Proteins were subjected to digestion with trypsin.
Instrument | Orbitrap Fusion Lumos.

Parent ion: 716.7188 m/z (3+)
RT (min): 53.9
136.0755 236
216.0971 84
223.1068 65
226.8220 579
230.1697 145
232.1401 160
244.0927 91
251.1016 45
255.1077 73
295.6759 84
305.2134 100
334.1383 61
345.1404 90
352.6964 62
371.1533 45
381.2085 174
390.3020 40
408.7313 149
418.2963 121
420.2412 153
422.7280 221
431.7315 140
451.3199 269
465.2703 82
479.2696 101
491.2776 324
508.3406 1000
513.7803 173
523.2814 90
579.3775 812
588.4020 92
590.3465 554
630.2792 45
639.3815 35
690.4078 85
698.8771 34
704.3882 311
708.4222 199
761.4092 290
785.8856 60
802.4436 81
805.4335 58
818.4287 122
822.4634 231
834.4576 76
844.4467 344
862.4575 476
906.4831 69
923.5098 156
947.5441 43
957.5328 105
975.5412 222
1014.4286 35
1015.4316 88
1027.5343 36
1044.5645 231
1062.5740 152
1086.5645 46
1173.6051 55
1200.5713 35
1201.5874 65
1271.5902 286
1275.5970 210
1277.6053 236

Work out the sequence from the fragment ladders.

The neutral mass calculated from the precursor m/z 716.7188 and charge 3+ is 2147.135 Da.

y series, read from the C-terminus, beginning at water plus a proton (19.018):
y1 451.3199: +432.3021 = K(+304.21)
y2 508.3406: +57.0207 = G
y3 579.3775: +71.0369 = A
y4 708.4222: +129.0447 = E
y5 822.4634: +114.0412 = N
y6 923.5098: +101.0464 = T
y7 1086.5645: +163.0547 = Y
y8 1173.6051: +87.0406 = S
MH+ - last y ion: 974.54 = a stretch that the mass alone does not identify

For the b series, read from the N-terminus and start from a proton (1.007):
b1 420.2412: +419.2339 = D with the terminal +304.21
b2 491.2776: +71.0364 = A
b3 590.3465: +99.0689 = V
b4 704.3882: +114.0417 = N
b5 761.4092: +57.0210 = G
b6 862.4575: +101.0483 = T
b7 975.5412: +113.0837 = L/I
b8 1062.5740: +87.0328 = S

The match is [+304.2071]-DAVNGTISYTNEAGK[+304.2071] (calculated mass 2147.136 Da). The mass differences alone cannot distinguish L from I.

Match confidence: very high
Fragment annotation:
y2: 508.34
y3: 579.38
b3: 590.35
b6: 862.46
b6-H2O: 844.45
b2: 491.28
b4: 704.39
b5: 761.41
y1: 451.32
imm. Y: 136.08
y5: 822.46
b8-H2O: 1044.56
b7: 975.54
y4: 708.42
y6: 923.51
b1: 420.24
b8: 1062.57
b7-H2O: 957.53
cleaved tag: 305.21
NE internal: 244.09
TNE internal: 345.14
y4-H2O: 690.41
TN internal: 216.10
a6: 834.46
y6-NH3: 906.48
SY-CO internal: 223.11
y5-NH3: 805.43
y8: 1173.61
y7: 1086.56
SY internal: 251.10
a7: 947.54